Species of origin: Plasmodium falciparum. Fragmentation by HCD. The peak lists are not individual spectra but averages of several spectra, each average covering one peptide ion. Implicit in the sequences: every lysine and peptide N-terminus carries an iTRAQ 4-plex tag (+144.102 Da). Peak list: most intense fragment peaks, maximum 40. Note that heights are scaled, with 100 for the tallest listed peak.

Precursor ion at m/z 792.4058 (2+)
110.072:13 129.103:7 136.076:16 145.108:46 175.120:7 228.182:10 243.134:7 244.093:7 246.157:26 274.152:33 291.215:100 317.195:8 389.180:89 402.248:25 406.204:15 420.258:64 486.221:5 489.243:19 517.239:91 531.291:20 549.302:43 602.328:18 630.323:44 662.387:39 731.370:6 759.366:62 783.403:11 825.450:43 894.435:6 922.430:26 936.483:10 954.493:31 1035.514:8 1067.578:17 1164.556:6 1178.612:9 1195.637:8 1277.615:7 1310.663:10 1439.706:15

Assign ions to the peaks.
291.215: y1+ | 420.258: y2+ | 549.302: y3+ | 662.387: y4+ | 825.450: y5+ | 954.493: y6+ | 1067.578: y7+ | 1195.637: y8+ | 1310.663: y9+ | 274.152: b1+ | 389.180: b2+ | 517.239: b3+ | 630.323: b4+ | 759.366: b5+ | 922.430: b6+ | 1035.514: b7+ | 1164.556: b8+ | 402.248: y2-H2O+ | 531.291: y3-H2O+ | 936.483: y6-H2O+ | 1178.612: y8-NH3+ | 246.157: a1+ | 489.243: a3+ | 602.328: a4+ | 731.370: a5+ | 894.435: a6+ | 783.403: p-H2O++ | 243.134: int LE | 244.093: int DQ | 406.204: int LEY | 486.221: int DQLE | 136.076: imm. Y | 145.108: whole tag

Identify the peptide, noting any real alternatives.
EDQLEYLEEK
Probability: 0.99

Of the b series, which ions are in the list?
b1, b2, b3, b4, b5, b6, b7 and b8.